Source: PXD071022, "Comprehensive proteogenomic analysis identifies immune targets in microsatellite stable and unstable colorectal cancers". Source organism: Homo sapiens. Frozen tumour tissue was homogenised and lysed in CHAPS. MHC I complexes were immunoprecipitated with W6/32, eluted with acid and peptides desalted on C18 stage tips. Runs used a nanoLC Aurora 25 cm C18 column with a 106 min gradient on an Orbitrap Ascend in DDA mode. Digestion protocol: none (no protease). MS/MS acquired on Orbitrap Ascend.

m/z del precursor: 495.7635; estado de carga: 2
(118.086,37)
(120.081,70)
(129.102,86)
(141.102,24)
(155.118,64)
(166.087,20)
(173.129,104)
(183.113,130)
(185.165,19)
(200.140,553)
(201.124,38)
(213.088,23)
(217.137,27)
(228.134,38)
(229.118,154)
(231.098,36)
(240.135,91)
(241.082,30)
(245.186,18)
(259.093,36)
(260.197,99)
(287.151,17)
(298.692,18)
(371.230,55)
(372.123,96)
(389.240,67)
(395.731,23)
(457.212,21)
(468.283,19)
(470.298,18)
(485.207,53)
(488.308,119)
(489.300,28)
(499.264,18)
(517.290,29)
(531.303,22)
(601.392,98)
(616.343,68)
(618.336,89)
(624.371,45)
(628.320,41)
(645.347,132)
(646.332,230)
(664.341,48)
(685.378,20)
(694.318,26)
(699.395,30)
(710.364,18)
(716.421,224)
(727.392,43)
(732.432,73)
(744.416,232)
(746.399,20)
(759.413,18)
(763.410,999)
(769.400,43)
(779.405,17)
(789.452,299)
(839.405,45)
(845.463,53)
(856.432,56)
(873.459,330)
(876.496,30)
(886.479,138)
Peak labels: 488.308 -> y4 | 260.197 -> y2 | 601.392 -> y5 | 372.123 -> b3-H2O | 732.432 -> y6 | 389.240 -> y3 | 371.230 -> y3-H2O | 485.207 -> b4-H2O | 259.093 -> b2 | 231.098 -> a2 | 241.082 -> b2-H2O | 470.298 -> y4-H2O
Suggested sequence: EEMLVEKL
ID confidence: highly likely
Elemental formula: C43H75N9O15S | Precursor mass error: +2.1 ppm | Share of listed intensity explained: 14% | Bonds covered: 5 of 7
Probably mixed in: NIFRNVEV, charge 2, m/z 495.77; its peaks: 118.086 -> y1 | 228.134 -> b2 | 531.303 -> b4 | 616.343 -> y5 | 645.347 -> b5 | 744.416 -> b6 | 763.410 -> y6 | 873.459 -> b7 | 876.496 -> y7